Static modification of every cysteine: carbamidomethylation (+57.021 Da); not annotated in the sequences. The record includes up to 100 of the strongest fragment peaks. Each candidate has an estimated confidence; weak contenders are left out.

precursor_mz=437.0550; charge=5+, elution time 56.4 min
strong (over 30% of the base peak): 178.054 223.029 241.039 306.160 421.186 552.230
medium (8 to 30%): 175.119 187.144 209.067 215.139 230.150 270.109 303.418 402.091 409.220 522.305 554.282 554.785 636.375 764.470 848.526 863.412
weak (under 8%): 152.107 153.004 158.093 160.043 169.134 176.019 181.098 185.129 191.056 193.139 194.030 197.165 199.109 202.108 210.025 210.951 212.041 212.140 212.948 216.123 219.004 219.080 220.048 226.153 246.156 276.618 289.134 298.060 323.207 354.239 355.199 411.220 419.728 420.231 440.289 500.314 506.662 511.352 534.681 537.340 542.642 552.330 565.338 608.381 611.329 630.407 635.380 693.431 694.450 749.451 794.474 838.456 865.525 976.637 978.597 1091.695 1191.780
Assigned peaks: {"y1": 175.119, "y2": 306.160, "y3": 421.186, "y4": 552.230, "y4++": 276.618, "y7": 863.412, "b2": 215.139, "b4": 440.289, "b5": 537.340, "b7": 794.474, "b9": 978.597, "y1-NH3": 158.093, "y2-NH3": 289.134, "a2": 187.144, "int KPP": 323.207, "int PKE": 355.199, "int PPKEI": 565.338, "int PPKEIA": 636.375}
Assignment: LTKPPKEIAIVKPTIMDMR - very strong
Mass error: -1.8 ppm
Explained intensity: 41%
Protein: Serine/arginine repetitive matrix protein 2 (Dvir\GJ13409, B4LBE3)
Organism: Drosophila virilis
Observed mass: 2180.239 Da
Residues whose order the peaks leave open: L1-T2, K3-P4, K6-E7, I8-A9, I10-K12, P13-I15
Likely also present: KNRPDLNPGDLLYAR/4 at m/z 436.24, with y2 246.156, y3 409.220, y4 522.305, b5 611.329, b7 838.456

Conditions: Organism(s): Drosophila virilis. The study asks how the dosage compensation complex selects X-chromosome binding sites in Drosophila virilis compared with D. melanogaster. FLAG-tagged virilis MSL2 was affinity-purified and its interacting proteins identified by label-free mass spectrometry against FLAG-only control pull-downs, with 4 biological replicates each. Sample details: treatment: FLAG-only control pull-down; extract: anti-FLAG affinity purification, on-bead tryptic digest. Digestion of the proteins employed trypsin. Run on Q Exactive HF, fragmented with HCD.